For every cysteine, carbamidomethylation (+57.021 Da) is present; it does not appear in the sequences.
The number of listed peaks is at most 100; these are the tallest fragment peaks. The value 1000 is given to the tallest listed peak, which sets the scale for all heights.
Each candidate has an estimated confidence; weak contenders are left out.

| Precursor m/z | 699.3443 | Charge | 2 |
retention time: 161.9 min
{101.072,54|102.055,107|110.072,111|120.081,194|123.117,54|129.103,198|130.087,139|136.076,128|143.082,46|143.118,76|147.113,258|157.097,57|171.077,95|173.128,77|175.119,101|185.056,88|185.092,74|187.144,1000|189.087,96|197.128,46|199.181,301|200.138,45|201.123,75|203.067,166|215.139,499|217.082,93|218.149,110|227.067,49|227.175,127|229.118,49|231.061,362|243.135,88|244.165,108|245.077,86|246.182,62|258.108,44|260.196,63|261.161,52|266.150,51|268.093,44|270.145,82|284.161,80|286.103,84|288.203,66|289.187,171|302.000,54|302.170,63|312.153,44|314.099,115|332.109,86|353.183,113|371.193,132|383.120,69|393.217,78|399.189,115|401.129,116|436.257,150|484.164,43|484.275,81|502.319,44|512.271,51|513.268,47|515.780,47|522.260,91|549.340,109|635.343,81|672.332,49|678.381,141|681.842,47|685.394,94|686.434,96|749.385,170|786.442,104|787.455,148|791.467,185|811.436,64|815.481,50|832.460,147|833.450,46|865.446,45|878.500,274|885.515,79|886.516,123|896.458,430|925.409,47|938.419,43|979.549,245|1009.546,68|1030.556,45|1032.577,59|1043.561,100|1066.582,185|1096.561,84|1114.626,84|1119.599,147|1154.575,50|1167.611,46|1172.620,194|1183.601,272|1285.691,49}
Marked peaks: y1 (147.113), y2 (218.149), y3 (289.187), y4 (436.257), y5 (549.340), y6 (678.381), y7 (791.467), y8 (878.500), y9 (979.549), y10 (1066.582), b2 (231.061), b3 (332.109), y1-H2O (129.103), y1-NH3 (130.087), y2-H2O (200.138), y2-NH3 (201.123), b3-H2O (314.099), b4-H2O (401.129), a2 (203.067), Imm-E (102.055), Imm-F (120.081)
Candidate peptides:
1) DDTSTSLELFAAK: almost certain
Elemental formula: C60H96N14O24
Explained intensity: 29%
Bonds covered: 11 of 12
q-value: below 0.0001
Taxon: Homo sapiens
Order taken from the database: none
Probably co-isolated: TLSSIFNIEM(+15.99)VK/2 at m/z 699.37, with b2 (215.139), y2 (246.182), b3 (302.170), y3 (393.217), y4 (522.260), y5 (635.343), y6 (749.385), y7 (896.458), y8 (1009.546), y10 (1183.601)

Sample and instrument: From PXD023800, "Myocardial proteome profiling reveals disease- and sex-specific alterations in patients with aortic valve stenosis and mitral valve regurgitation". Organism(s): Homo sapiens. Sample details: run type: pooled QC; method: Q Exactive HF-X, label-free data-dependent acquisition, unfractionated. The digest was prepared with trypsin. Fragmentation by HCD.